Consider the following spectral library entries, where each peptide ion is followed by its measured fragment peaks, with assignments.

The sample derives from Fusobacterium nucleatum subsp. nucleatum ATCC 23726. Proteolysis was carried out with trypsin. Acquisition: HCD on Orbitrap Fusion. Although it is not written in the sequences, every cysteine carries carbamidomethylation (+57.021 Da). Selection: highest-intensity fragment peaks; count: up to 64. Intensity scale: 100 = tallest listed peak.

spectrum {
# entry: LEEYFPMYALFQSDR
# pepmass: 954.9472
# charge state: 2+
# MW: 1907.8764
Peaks
173.456: 12
175.119: 18 y1
185.129: 4 int(AL)
187.072: 5
187.144: 11
201.106: 6 int(PM-CO)
201.124: 4
215.103: 4
215.139: 29 a2
216.098: 4 int(QS)
226.083: 4
228.134: 4
229.101: 7 int(PM)
233.165: 5
234.145: 5
243.134: 38 b2
244.093: 11
247.108: 5
254.150: 5
259.093: 9 int(EE)
265.119: 10 int(EY-CO)
282.145: 4
283.145: 6 int(YF-CO)
293.114: 8 int(EY)
300.156: 7
311.139: 5 int(YF)
317.187: 4
329.183: 5
330.130: 7
343.162: 9
345.182: 6
353.183: 4
372.177: 23 b3
392.164: 5 int(PMY)
404.146: 3 int(EEY-H2O)
422.158: 6 int(EEY)
458.226: 5
463.202: 9 int(PMYA)
474.224: 7
505.238: 4 y4
507.245: 4
576.286: 4 int(PMYAL)
580.285: 13
652.308: 9 y5
695.312: 4
765.391: 7 y6
808.397: 6
836.427: 13 y7
841.506: 4
921.481: 6
999.491: 14 y8
1013.555: 6
1050.523: 5
1128.578: 6
1130.531: 7 y9
1165.554: 7
1209.577: 4 y10-H2O
1210.567: 4 y10-NH3
1227.584: 100 y10
1241.665: 9
1351.629: 11
1352.634: 12
1374.652: 14 y11
1537.718: 5 y12
}
Posterior probability: 0.99

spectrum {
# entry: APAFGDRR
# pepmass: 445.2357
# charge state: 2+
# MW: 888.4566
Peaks
101.071: 14
102.055: 8
112.087: 18 R-NH3 immonium
120.081: 33 F immonium
129.103: 18
136.076: 14
141.102: 91 a2
147.113: 11
155.118: 18
157.134: 17
166.114: 23
169.098: 91 b2
175.119: 100 y1
183.113: 24
183.150: 8
191.118: 10
200.140: 74
221.129: 43
222.124: 10 b3-H2O
228.135: 11
240.135: 25 b3
271.189: 10
278.637: 8
312.665: 8
313.210: 15 y2-H2O
314.194: 23 y2-NH3
316.166: 8 int(PAF)
325.673: 13 y5++
331.221: 44 y2
333.189: 13
361.192: 16 y6++
392.232: 12
400.713: 8 y7-H2O++
401.205: 20 y7-NH3++
402.247: 12
409.718: 95 y7++
485.259: 7 y4-H2O
486.244: 19 y4-NH3
488.215: 21 int(PAFGD)
494.238: 9
514.275: 49
530.342: 21
531.290: 24
547.264: 11
549.265: 10
556.267: 8
565.275: 14
590.306: 15
625.308: 9
632.328: 13 y5-H2O
633.312: 37 y5-NH3
642.332: 9
642.378: 8
650.339: 9 y5
659.386: 33
660.388: 57
661.343: 18
662.335: 14
703.362: 15 y6-H2O
704.350: 47 y6-NH3
721.376: 11 y6
733.365: 12
759.402: 14
783.457: 20
}
Posterior probability: 0.98

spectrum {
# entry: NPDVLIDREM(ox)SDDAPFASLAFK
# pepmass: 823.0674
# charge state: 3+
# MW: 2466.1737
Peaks
173.129: 39 int(SL-CO)
173.449: 26
175.119: 16
183.113: 22 y3++
184.108: 16 a2
195.077: 59 b2-NH3
199.181: 41 int(LI-CO)
200.140: 32
201.124: 24 int(SL)
212.103: 89 b2
213.087: 59 int(PD)
215.139: 29
217.082: 19
217.134: 32 int(PF-CO)
227.176: 31 int(LI)
228.135: 22
240.135: 20
243.134: 16
245.129: 24 int(PF)
272.161: 17 int(ASL)
276.171: 16 y2-H2O
292.093: 40
293.078: 44
294.182: 100 y2
309.120: 22 b3-H2O
310.104: 50 b3-NH3
312.156: 41 int(PDV)
316.166: 32 int(APF)
322.140: 30
327.131: 32 b3
365.219: 53 y3
381.178: 29
385.188: 39
403.199: 18 int(PFAS)
409.173: 29 b4-NH3
426.199: 35 b4
440.751: 29 y8++
478.303: 18 y4
565.336: 38 y5
587.321: 18 int(PFASLA)
636.373: 37 y6
783.442: 31 y7
789.384: 30
865.303: 18
880.495: 79 y8
908.418: 21 y16++
932.959: 26 y17-CH4SO++
951.532: 33 y9
964.959: 40 y17++
978.386: 24
989.503: 28 y18-CH4SO++
1021.502: 49 y18++
1027.470: 21
1039.035: 16
1049.424: 17
1065.530: 15
1066.030: 23
1066.556: 19 y10
1091.469: 25
1126.540: 16
1128.547: 17 y20++
1162.509: 28
1261.574: 16
1376.601: 16
}
Posterior probability: 0.99